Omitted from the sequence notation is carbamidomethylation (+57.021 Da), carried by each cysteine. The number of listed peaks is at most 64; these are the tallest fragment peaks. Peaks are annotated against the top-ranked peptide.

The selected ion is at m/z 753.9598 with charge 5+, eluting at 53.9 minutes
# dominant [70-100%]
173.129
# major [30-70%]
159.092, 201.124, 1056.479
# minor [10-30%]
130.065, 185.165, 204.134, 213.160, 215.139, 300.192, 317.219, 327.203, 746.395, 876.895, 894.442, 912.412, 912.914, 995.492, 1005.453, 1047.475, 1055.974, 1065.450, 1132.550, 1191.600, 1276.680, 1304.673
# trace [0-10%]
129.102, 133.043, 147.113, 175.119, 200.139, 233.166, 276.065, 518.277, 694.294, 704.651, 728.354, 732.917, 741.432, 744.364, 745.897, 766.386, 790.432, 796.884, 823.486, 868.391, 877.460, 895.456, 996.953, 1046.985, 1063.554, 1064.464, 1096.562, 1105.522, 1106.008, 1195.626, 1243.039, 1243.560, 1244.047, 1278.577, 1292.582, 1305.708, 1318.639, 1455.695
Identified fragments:
- 133.043: Imm-C(cam)
- 159.092: Imm-W
- 173.129: a2
- 175.119: y1
- 185.165: int LV-CO
- 201.124: b2
- 213.160: int LV
- 276.065: int DC
- 300.192: b3
- 728.354: y11^2+
- 766.386: y6
- 796.884: y12^2+
- 868.391: y13-NH3^2+
- 876.895: y13^2+
- 894.442: y7
- 912.412: y14^2+
- 912.914: y14^2+ isotope
- 995.492: y8
- 1005.453: y15^2+
- 1047.475: y16-NH3^2+
- 1055.974: y16^2+
- 1056.479: y16^2+ isotope
- 1105.522: y17^2+
- 1132.550: y9
- 1243.039: y19^2+
- 1318.639: y10
- 1455.695: y11
Best candidate: SLVLQRPQTWADCVTWACHHWHTQYSNNIR picked at isotope +1
Reliability: 85%
Chemical formula: C166H242N52O46S2 | Theoretical neutral mass: 3763.7637 Da | Matched intensity: 61%

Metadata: Sample organism: Homo sapiens. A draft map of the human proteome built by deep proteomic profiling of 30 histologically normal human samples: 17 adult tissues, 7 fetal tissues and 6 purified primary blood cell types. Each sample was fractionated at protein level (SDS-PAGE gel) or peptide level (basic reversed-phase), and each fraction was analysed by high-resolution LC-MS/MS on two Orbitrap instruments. Recorded for this sample: clinical group: histologically normal; time: adult; material: monocytes; extract: basic reversed-phase peptide fractionation; method: basic reversed-phase fractionation, LTQ Orbitrap Elite; fraction: 05. The protease here was trypsin. Fragmentation | HCD.